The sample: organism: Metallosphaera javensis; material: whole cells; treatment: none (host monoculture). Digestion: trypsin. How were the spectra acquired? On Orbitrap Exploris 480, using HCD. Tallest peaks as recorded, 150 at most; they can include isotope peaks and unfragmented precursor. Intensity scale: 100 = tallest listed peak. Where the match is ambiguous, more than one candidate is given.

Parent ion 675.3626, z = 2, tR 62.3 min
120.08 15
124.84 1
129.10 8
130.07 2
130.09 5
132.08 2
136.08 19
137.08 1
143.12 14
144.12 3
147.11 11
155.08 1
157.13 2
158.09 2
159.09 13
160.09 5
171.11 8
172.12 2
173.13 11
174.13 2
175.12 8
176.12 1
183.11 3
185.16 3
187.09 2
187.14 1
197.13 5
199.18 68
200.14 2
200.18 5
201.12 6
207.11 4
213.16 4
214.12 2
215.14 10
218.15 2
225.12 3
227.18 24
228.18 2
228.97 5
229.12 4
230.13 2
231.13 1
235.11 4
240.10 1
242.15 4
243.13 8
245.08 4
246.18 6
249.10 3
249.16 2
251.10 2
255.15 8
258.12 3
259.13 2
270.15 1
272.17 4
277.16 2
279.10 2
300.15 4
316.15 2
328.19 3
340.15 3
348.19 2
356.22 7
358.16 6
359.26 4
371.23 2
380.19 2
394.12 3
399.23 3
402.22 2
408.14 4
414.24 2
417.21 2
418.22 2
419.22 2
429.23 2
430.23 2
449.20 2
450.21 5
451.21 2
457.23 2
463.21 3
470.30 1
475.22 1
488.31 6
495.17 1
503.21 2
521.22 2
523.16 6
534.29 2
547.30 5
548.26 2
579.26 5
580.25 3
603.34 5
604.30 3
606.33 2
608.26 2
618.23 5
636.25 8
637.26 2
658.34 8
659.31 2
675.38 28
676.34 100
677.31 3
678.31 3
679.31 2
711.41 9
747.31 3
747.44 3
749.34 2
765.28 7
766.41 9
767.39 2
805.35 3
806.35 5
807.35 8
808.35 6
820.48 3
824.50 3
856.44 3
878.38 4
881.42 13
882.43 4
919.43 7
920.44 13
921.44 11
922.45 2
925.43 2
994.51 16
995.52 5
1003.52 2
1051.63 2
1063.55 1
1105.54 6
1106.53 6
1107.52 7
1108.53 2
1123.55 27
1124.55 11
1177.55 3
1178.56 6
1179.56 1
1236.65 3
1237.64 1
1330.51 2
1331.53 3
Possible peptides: {"LIELDYDEIVK": "99%"}
Modified residues: none
Explained intensity: 35%
Precursor neutral mass: 1348.711 Da
Residues whose order the peaks leave open: none
Ions assigned:
- y1-H2O, 129.10
- y1-NH3, 130.09
- imm. Y, 136.08
- imm. Y isotope, 137.08
- y1, 147.11
- a2, 199.18
- a2 isotope, 200.18
- b2, 227.18
- b2 isotope, 228.18
- y2, 246.18
- ELD-H2O internal, 340.15
- b3, 356.22
- ELD internal, 358.16
- y3, 359.26
- DYD internal, 394.12
- YDE internal, 408.14
- DEIV internal, 457.23
- y4-H2O, 470.30
- y4, 488.31
- ELDY internal, 521.22
- DYDE internal, 523.16
- y5, 603.34
- y6, 766.41
- y7, 881.42
- y7 isotope, 882.43
- y8, 994.51
- y8 isotope, 995.52
- y9-H2O, 1105.54
- y9-H2O isotope, 1106.53
- y9, 1123.55
- y9 isotope, 1124.55
- y10, 1236.65
- y10 isotope, 1237.64